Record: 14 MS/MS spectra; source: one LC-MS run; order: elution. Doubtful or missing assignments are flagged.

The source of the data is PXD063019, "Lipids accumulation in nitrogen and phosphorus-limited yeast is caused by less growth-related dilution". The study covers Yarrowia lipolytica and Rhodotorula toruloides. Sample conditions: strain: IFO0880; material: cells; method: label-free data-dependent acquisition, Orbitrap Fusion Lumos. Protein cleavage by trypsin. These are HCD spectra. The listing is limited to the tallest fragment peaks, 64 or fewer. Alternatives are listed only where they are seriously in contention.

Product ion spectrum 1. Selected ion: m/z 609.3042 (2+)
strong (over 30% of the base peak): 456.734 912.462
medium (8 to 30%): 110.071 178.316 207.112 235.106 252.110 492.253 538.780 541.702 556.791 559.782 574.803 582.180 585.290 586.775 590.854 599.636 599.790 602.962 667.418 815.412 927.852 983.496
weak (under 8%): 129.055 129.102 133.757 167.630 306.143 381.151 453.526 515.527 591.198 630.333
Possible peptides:
* SFAPGQAQQQR (0.80)
What each peak is: 630.333 -> y5 | 815.412 -> y7 | 912.462 -> y8 | 456.734 -> y8^2 | 983.496 -> y9 | 492.253 -> y9^2 | 235.106 -> b2 | 306.143 -> b3 | 207.112 -> a2

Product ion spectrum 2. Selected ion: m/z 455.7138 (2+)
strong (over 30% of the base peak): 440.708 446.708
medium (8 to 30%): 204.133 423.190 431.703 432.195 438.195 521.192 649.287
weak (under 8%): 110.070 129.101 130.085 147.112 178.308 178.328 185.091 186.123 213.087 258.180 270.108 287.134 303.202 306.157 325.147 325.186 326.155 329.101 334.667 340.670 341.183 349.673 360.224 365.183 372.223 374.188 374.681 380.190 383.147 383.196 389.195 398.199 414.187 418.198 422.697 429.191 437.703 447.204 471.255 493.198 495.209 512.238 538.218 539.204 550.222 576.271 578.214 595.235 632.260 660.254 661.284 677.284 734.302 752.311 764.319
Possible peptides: not identified

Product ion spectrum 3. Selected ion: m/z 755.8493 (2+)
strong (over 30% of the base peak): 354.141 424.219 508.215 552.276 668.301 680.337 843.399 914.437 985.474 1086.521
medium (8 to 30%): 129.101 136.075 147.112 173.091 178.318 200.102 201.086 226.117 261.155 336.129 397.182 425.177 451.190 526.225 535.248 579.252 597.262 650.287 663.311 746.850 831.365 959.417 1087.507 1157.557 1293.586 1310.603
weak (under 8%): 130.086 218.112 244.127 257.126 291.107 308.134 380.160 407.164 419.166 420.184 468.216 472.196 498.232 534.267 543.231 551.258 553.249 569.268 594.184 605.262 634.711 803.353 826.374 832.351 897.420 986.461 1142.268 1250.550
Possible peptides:
* AEH[+15.9949]ATAAYQQYNK (0.90)
What each peak is: 147.112 -> y1 | 261.155 -> y2 | 424.219 -> y3 | 552.276 -> y4 | 680.337 -> y5 | 843.399 -> y6 | 914.437 -> y7 | 985.474 -> y8 | 1086.521 -> y9 | 1157.557 -> y10 | 1310.603 -> y11 | 201.086 -> b2 | 354.141 -> b3 | 425.177 -> b4 | 526.225 -> b5 | 597.262 -> b6 | 668.301 -> b7 | 831.365 -> b8 | 959.417 -> b9 | 1250.550 -> b11 | 129.101 -> y1-18 | 130.086 -> y1-17 | 244.127 -> y2-17 | 534.267 -> y4-18 | 535.248 -> y4-17 | 663.311 -> y5-17 | 826.374 -> y6-17 | 1293.586 -> y11-17 | 336.129 -> b3-18 | 407.164 -> b4-18 | 508.215 -> b5-18 | 579.252 -> b6-18 | 650.287 -> b7-18 | 173.091 -> a2 | 397.182 -> a4 | 498.232 -> a5 | 569.268 -> a6 | 746.850 -> p-18^2 | 257.126 -> internal QQ | 420.184 -> internal YQQ | 136.075 -> immonium Y

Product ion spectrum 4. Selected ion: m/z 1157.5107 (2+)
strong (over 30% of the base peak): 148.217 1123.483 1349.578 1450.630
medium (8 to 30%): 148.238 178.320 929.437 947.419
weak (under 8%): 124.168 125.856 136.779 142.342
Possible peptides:
* ESTASSSTLTPEPSSSTSSN[+0.9840]GNGK (0.30)
* ESTASSSTLTPEPSSSTSSNGN[+0.9840]GK (0.25)
What each peak is (best match): 1123.483 -> y12 | 1349.578 -> y14 | 1450.630 -> y15 | 947.419 -> b10-18

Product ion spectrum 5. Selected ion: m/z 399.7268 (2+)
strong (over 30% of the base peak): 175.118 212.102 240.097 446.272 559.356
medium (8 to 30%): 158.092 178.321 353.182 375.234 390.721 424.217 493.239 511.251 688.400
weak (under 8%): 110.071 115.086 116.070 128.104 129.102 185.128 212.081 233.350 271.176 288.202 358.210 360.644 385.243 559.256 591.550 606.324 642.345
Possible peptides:
* QE[-18.0106]LASLR (0.65)
What each peak is: 175.118 -> y1 | 288.202 -> y2 | 375.234 -> y3 | 446.272 -> y4 | 559.356 -> y5 | 240.097 -> b2 | 353.182 -> b3 | 424.217 -> b4 | 511.251 -> b5 | 158.092 -> y1-17 | 271.176 -> y2-17 | 358.210 -> y3-17 | 493.239 -> b5-18 | 606.324 -> b6-18 | 212.102 -> a2 | 390.721 -> p-18^2 | 185.128 -> internal LA | 385.243 -> internal LASL

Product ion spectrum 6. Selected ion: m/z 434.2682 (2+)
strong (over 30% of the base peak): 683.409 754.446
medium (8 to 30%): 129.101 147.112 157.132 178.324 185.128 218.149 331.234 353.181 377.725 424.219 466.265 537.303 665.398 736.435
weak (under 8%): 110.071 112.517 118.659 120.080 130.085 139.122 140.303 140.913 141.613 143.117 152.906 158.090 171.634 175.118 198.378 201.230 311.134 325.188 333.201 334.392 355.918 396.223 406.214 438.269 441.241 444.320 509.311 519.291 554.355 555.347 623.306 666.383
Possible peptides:
* IAQQ[-17.0265]IIAK (0.45)
* IAQ[-17.0265]QIIAK (0.30)
What each peak is (best match): 147.112 -> y1 | 218.149 -> y2 | 331.234 -> y3 | 444.320 -> y4 | 555.347 -> y5 | 683.409 -> y6 | 754.446 -> y7 | 377.725 -> y7^2 | 185.128 -> b2 | 424.219 -> b4 | 537.303 -> b5 | 129.101 -> y1-18 | 130.085 -> y1-17 | 666.383 -> y6-17 | 406.214 -> b4-18 | 519.291 -> b5-18 | 157.132 -> a2 | 396.223 -> a4 | 509.311 -> a5 | 311.134 -> internal AQQ[-17.0265] | 353.181 -> internal QQ[-17.0265]I | 466.265 -> internal QQ[-17.0265]II

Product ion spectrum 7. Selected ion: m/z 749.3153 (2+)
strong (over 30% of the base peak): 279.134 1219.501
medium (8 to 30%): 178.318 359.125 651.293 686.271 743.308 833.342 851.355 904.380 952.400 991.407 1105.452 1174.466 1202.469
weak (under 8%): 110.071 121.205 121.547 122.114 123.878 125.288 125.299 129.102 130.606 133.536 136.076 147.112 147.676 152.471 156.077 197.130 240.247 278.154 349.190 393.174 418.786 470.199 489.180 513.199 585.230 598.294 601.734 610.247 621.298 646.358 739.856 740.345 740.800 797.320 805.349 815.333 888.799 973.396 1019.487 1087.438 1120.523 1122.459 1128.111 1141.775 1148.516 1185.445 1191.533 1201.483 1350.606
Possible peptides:
* ASSSHDTFASNNPY (0.99)
What each peak is: 279.134 -> y2 | 393.174 -> y3 | 470.199 -> b5 | 585.230 -> b6 | 686.271 -> b7 | 833.342 -> b8 | 904.380 -> b9 | 991.407 -> b10 | 1105.452 -> b11 | 1219.501 -> b12 | 610.247 -> b12^2 | 815.333 -> b8-18 | 973.396 -> b10-18 | 1087.438 -> b11-18 | 1201.483 -> b12-18 | 1202.469 -> b12-17 | 601.734 -> b12-17^2 | 805.349 -> a8 | 740.800 -> p-17^2 | 110.071 -> immonium H | 136.076 -> immonium Y

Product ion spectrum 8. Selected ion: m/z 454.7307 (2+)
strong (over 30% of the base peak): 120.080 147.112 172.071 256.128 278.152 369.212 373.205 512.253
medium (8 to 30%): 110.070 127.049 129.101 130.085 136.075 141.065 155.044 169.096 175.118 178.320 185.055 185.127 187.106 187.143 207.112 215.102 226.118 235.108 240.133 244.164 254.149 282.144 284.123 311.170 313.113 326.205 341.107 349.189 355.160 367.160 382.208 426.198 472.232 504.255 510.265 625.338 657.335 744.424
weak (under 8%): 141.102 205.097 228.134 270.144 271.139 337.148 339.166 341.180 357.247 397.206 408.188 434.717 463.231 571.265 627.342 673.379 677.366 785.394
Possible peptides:
* SN[-17.0265]VLYAMK (0.70)
What each peak is: 147.112 -> y1 | 278.152 -> y2 | 349.189 -> y3 | 512.253 -> y4 | 625.338 -> y5 | 185.055 -> b2 | 284.123 -> b3 | 397.206 -> b4 | 129.101 -> y1-18 | 130.085 -> y1-17 | 256.128 -> a3 | 369.212 -> a4 | 136.075 -> immonium Y

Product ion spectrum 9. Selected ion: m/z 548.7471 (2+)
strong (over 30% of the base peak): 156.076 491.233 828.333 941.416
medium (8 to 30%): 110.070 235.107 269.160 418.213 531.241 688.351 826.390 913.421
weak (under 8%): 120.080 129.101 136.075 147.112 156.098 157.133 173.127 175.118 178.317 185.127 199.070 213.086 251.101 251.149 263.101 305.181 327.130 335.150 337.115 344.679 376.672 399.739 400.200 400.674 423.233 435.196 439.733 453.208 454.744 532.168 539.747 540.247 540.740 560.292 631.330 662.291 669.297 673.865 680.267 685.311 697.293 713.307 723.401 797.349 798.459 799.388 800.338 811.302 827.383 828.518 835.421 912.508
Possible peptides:
* DYRDFMIH (0.95)
What each peak is: 156.076 -> y1 | 269.160 -> y2 | 400.200 -> y3 | 662.291 -> y5 | 491.233 -> y7^2 | 435.196 -> b3 | 697.293 -> b5 | 828.333 -> b6 | 941.416 -> b7 | 251.149 -> y2-18 | 680.267 -> b5-17 | 811.302 -> b6-17 | 251.101 -> a2 | 669.297 -> a5 | 800.338 -> a6 | 913.421 -> a7 | 539.747 -> p-18^2 | 235.107 -> internal DF-28 | 263.101 -> internal DF | 110.070 -> immonium H | 120.080 -> immonium F | 136.075 -> immonium Y

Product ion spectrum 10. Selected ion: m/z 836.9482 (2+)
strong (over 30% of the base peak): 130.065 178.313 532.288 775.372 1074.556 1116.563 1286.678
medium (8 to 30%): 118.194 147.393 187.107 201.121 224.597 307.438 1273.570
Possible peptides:
* SVVTGIEVINEPRPY (0.90)
What each peak is: 532.288 -> y4 | 775.372 -> y6 | 1116.563 -> y9 | 1286.678 -> y11 | 187.107 -> b2

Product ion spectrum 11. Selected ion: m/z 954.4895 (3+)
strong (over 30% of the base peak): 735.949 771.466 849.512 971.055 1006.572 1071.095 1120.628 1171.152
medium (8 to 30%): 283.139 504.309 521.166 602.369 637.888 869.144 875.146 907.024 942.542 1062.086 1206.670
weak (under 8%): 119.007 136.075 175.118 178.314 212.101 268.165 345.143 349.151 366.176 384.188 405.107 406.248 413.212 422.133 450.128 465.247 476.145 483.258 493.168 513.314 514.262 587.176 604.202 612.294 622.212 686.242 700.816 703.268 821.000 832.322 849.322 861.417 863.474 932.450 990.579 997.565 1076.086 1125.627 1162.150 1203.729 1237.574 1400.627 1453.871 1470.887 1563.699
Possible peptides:
* SC[+47.9847]PNATVEAGADGVAPVAPVPVAARPLGAR (0.85)
What each peak is: 175.118 -> y1 | 513.314 -> y5 | 406.248 -> y8^2 | 504.309 -> y10^2 | 1203.729 -> y12 | 602.369 -> y12^2 | 637.888 -> y13^2 | 1470.887 -> y15 | 735.949 -> y15^2 | 771.466 -> y16^2 | 821.000 -> y17^2 | 849.512 -> y18^2 | 907.024 -> y19^2 | 942.542 -> y20^2 | 971.055 -> y21^2 | 1006.572 -> y22^2 | 1071.095 -> y23^2 | 1120.628 -> y24^2 | 1171.152 -> y25^2 | 1206.670 -> y26^2 | 875.146 -> y28^3 | 450.128 -> b4 | 521.166 -> b5 | 622.212 -> b6 | 990.579 -> y10-17 | 1453.871 -> y15-17 | 997.565 -> y22-18^2 | 1062.086 -> y23-18^2 | 1162.150 -> y25-18^2 | 604.202 -> b6-18 | 703.268 -> b7-18 | 422.133 -> a4 | 493.168 -> a5 | 212.101 -> internal PN | 268.165 -> internal VAP | 283.139 -> internal PNA | 384.188 -> internal PNAT | 483.258 -> internal PNATV | 612.294 -> internal PNATVE

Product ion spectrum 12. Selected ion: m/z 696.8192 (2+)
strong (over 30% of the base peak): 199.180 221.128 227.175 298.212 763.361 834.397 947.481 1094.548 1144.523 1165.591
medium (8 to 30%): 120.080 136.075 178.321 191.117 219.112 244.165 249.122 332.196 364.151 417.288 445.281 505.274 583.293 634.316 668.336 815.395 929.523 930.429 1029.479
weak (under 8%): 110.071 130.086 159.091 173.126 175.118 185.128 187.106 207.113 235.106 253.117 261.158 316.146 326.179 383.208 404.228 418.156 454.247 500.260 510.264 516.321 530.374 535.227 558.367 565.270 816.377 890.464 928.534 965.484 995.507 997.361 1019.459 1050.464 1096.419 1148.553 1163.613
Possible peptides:
* TFDVDFGTSFEK (0.99)
What each peak is: 510.264 -> y4 | 668.336 -> y6 | 815.395 -> y7 | 930.429 -> y8 | 1029.479 -> y9 | 1144.523 -> y10 | 249.122 -> b2 | 364.151 -> b3 | 130.086 -> y1-17 | 221.128 -> a2 | 120.080 -> immonium F

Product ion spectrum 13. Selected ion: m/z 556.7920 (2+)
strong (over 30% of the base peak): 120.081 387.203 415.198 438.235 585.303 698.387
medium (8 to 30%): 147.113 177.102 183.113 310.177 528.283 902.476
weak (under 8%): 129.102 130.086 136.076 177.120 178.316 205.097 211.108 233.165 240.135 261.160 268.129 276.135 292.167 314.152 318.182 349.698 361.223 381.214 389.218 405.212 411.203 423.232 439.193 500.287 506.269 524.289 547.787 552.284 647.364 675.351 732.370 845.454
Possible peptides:
* [-18.0106]-EVGFLFGAYK (0.75)
What each peak is: 147.113 -> y1 | 310.177 -> y2 | 381.214 -> y3 | 438.235 -> y4 | 585.303 -> y5 | 698.387 -> y6 | 349.698 -> y6^2 | 845.454 -> y7 | 423.232 -> y7^2 | 902.476 -> y8 | 211.108 -> b2 | 268.129 -> b3 | 415.198 -> b4 | 528.283 -> b5 | 675.351 -> b6 | 732.370 -> b7 | 129.102 -> y1-18 | 130.086 -> y1-17 | 292.167 -> y2-18 | 183.113 -> a2 | 240.135 -> a3 | 387.203 -> a4 | 500.287 -> a5 | 547.787 -> p-18^2 | 177.102 -> internal GF-28 | 205.097 -> internal GF | 233.165 -> internal FL-28 | 261.160 -> internal FL | 276.135 -> internal FGA | 318.182 -> internal GFL | 389.218 -> internal LFGA | 120.081 -> immonium F | 136.076 -> immonium Y

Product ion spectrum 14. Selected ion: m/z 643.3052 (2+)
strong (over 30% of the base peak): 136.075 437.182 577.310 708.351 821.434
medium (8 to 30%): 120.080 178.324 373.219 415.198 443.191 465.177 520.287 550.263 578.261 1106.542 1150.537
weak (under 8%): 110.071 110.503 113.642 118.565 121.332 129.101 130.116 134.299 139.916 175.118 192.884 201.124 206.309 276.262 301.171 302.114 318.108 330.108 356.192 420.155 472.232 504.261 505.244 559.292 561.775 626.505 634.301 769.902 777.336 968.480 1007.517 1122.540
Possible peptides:
* YD[-18.0106]GFLMGFPTR (0.50)
What each peak is: 175.118 -> y1 | 373.219 -> y3 | 520.287 -> y4 | 577.310 -> y5 | 708.351 -> y6 | 821.434 -> y7 | 1122.540 -> y10 | 561.775 -> y10^2 | 318.108 -> b3 | 465.177 -> b4 | 578.261 -> b5 | 356.192 -> y3-17 | 1007.517 -> y9-18 | 504.261 -> y9-18^2 | 437.182 -> a4 | 550.263 -> a5 | 634.301 -> p-18^2 | 302.114 -> internal D[-18.0106]GF | 415.198 -> internal D[-18.0106]GFL | 120.080 -> immonium F | 136.075 -> immonium Y